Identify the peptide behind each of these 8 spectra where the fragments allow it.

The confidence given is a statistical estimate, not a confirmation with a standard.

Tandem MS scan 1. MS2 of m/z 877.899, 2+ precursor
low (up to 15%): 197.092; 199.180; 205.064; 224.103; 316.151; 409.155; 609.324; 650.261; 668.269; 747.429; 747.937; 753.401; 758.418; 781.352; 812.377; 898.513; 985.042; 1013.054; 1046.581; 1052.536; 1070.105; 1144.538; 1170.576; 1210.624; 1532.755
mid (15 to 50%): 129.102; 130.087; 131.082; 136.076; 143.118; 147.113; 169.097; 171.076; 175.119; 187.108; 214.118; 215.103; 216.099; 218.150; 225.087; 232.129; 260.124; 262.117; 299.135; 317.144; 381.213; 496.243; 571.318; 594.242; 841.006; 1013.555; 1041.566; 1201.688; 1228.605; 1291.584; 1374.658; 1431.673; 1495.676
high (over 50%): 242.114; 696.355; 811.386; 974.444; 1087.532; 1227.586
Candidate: [+57.0215]-TTGFGM[+15.9949]IYDSLDYAK [more likely than not]
Precursor neutral mass: 1753.783 Da
Peaks accounted for: 147.113: y1; 218.150: y2; 381.213: y3; 496.243: y4; 609.324: y5; 696.355: y6; 811.386: y7; 974.444: y8; 1087.532: y9; 1291.584: y11; 1495.676: y13; 260.124: b2; 317.144: b3; 668.269: b6; 781.352: b7; 129.102: y1-H2O; 130.087: y1-NH3; 1227.586: y11-CH4SO; 1374.658: y12-CH4SO; 1431.673: y13-CH4SO; 242.114: b2-H2O; 299.135: b3-H2O; 650.261: b6-H2O; 131.082: a1; 232.129: a2; 205.064: internal GM[+15.9949]; 262.117: internal GFG; 316.151: internal DSL; 409.155: internal GFGM[+15.9949]; 136.076: imm(Y)

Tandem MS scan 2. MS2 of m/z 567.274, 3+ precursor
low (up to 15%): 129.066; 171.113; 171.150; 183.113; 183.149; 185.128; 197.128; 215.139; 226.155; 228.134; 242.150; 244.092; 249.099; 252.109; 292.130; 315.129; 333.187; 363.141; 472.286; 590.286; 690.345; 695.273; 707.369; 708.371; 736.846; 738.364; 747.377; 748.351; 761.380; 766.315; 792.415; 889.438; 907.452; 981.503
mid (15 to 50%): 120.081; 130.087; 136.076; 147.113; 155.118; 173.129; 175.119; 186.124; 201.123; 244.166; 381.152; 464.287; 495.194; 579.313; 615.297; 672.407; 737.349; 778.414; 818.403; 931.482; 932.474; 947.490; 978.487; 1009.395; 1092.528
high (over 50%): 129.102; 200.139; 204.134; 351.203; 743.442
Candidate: [+57.0215]-AVDQHNAEAQDIFGK [highly likely]
Theoretical neutral mass: 1698.7962 Da | Protein: Kinesin-like protein KIF11 (KIF11, P52732) | Position in protein: 522-536 | Species: Homo sapiens | Precursor neutral mass: 1698.800 Da | Residues whose order the peaks leave open: D3-Q4
Peaks accounted for: 147.113: y1; 204.134: y2; 351.203: y3; 464.287: y4; 579.313: y5; 707.369: y6; 778.414: y7; 907.452: y8; 978.487: y9; 1092.528: y10; 615.297: y11^2; 736.846: y13^2; 129.066: b1; 228.134: b2; 129.102: y1-H2O; 130.087: y1-NH3; 186.124: y2-H2O; 690.345: y6-NH3; 761.380: y7-NH3; 889.438: y8-H2O; 200.139: a2; 315.129: internal NAE; 381.152: internal DQH; 495.194: internal DQHN; 120.081: imm(F)

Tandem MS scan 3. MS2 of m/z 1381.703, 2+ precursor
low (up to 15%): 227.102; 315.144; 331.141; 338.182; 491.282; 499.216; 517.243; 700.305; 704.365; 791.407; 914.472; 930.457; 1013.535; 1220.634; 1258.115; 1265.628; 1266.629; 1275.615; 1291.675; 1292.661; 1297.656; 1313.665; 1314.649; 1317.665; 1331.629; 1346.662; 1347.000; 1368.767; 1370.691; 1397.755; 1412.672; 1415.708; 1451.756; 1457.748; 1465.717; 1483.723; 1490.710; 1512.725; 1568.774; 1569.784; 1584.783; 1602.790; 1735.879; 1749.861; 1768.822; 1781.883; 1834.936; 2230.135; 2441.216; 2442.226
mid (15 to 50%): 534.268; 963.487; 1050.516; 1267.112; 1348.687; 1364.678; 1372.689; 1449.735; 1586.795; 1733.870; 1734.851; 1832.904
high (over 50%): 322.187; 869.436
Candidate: no peptide assigned
Precursor neutral mass: 2761.391 Da

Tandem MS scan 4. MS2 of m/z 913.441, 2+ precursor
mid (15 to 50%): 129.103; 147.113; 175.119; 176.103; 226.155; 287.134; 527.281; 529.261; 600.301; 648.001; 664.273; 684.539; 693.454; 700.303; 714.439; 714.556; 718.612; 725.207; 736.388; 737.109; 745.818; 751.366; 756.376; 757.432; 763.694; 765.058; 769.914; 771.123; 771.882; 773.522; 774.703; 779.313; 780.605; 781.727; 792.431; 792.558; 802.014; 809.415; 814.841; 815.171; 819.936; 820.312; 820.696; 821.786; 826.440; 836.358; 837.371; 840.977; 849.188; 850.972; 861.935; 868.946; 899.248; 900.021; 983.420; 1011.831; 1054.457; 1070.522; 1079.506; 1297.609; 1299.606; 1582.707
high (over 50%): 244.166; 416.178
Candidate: [+57.0215]-TQELAFATHQDPADPK [more likely than not]
Precursor neutral mass: 1824.867 Da
Peaks accounted for: 147.113: y1; 244.166: y2; 527.281: y5; 1079.506: y10; 1297.609: y12; 287.134: b2; 416.178: b3; 529.261: b4; 600.301: b5; 1299.606: b11; 1582.707: b14; 129.103: y1-H2O; 226.155: y2-H2O

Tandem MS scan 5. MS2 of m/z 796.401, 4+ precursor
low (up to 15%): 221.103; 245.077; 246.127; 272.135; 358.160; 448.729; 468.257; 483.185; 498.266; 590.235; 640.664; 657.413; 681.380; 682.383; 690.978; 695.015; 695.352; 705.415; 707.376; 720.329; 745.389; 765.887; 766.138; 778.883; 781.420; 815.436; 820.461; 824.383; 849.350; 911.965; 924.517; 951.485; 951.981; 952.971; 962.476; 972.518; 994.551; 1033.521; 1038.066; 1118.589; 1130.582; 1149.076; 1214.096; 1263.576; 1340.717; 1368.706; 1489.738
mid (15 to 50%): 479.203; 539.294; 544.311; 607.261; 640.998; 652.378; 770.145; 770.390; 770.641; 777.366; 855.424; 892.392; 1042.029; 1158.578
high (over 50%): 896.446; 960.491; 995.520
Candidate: no confident match
Precursor neutral mass: 3181.575 Da

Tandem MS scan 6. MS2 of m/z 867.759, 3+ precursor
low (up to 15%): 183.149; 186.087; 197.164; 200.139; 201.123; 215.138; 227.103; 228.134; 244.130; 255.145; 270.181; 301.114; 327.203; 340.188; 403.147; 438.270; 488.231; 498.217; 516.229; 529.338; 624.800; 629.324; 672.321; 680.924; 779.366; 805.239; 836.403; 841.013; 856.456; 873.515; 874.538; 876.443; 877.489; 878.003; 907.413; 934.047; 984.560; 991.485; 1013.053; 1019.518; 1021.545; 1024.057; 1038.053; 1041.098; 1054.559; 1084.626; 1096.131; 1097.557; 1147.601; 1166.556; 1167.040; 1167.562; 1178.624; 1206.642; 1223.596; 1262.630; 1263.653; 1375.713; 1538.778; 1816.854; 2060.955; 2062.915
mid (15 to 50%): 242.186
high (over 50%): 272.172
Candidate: [+57.0215]-VLGTEDLYDYIDKYNIELDPR [less likely]
Precursor neutral mass: 2600.255 Da
Peaks accounted for: 272.172: y2; 629.324: y5; 856.456: y7; 1019.518: y8; 1147.601: y9; 1262.630: y10; 1375.713: y11; 1538.778: y12; 1816.854: y14; 1166.556: y19^2; 270.181: b2; 327.203: b3; 672.321: b6; 255.145: y2-NH3; 242.186: a2; 200.139: internal NI-CO; 228.134: internal NI; 244.130: internal DK; 403.147: internal GTED

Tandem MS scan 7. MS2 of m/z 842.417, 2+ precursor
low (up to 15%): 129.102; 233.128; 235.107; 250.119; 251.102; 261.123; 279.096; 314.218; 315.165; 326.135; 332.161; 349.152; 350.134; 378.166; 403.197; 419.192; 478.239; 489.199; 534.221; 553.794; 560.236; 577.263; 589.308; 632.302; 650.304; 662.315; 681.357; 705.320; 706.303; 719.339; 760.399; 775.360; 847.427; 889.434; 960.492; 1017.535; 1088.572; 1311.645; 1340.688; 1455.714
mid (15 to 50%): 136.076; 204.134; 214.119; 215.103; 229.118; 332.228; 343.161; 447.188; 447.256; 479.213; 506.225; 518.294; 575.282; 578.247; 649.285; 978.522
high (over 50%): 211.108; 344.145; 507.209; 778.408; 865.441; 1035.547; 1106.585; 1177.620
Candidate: [+43.0058]-SVNYAAGLSPYADKGK [highly likely]
Theoretical neutral mass: 1682.8264 Da | Protein: NAD-dependent protein deacylase sirtuin-6 (SIRT6, Q8N6T7) | Position in protein: 2-17 | Species: Homo sapiens | Precursor neutral mass: 1682.819 Da | Residues whose order the peaks leave open: S1-N3, G15-K16
Peaks accounted for: 204.134: y2; 332.228: y3; 447.256: y4; 518.294: y5; 681.357: y6; 778.408: y7; 865.441: y8; 978.522: y9; 1035.547: y10; 1106.585: y11; 553.794: y11^2; 1177.620: y12; 589.308: y12^2; 1340.688: y13; 129.102: y1-H2O; 314.218: y3-H2O; 760.399: y7-H2O; 847.427: y8-H2O; 1017.535: y10-H2O; 1088.572: y11-H2O; 214.119: internal VN; 233.128: internal PY-CO; 235.107: internal YA; 261.123: internal PY; 315.165: internal ADK; 332.161: internal PYA; 349.152: internal NYA; 350.134: internal YAD; 419.192: internal SPYA; 447.188: internal PYAD; 575.282: internal PYADK; 632.302: internal PYADKG; 136.076: imm(Y)

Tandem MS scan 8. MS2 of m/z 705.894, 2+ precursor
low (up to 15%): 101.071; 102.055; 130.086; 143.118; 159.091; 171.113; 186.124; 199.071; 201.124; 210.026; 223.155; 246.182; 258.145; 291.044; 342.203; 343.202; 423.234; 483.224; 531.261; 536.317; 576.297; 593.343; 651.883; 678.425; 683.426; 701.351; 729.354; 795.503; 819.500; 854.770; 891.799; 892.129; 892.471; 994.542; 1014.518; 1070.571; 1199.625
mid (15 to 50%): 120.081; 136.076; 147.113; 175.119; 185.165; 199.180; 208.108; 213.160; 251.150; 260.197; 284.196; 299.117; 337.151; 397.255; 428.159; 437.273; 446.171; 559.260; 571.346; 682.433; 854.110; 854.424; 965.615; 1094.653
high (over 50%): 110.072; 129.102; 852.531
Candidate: [+27.9949]-C[+57.0215]KELGITALHIK [highly likely]
Theoretical neutral mass: 1409.7701 Da | Protein: Small ribosomal subunit protein uS11 (RPS14, P62263) | Position in protein: 85-96 | Species: Homo sapiens | Precursor neutral mass: 1409.773 Da | Residues whose order the peaks leave open: C1-K2, T7-L9
Peaks accounted for: 147.113: y1; 260.197: y2; 397.255: y3; 682.433: y6; 795.503: y7; 852.531: y8; 965.615: y9; 1094.653: y10; 446.171: b3; 559.260: b4; 729.354: b6; 1014.518: b9; 576.297: b10^2; 129.102: y1-H2O; 130.086: y1-NH3; 299.117: b2-H2O; 428.159: b3-H2O; 531.261: a4; 284.196: internal LGI; 423.234: internal TALH; 102.055: imm(E); 110.072: imm(H)

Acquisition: The sample originates from Homo sapiens. Sample conditions: strain: HEK293T; material: cells; treatment: paclitaxel (mitotic arrest); time: mitosis; medium: DMEM with 10% fetal bovine serum; extract: anti-FLAG immunoprecipitation, in-gel digest. Proteins were cut into peptides with trypsin. Note that the data were acquired on Q Exactive HF with HCD fragmentation.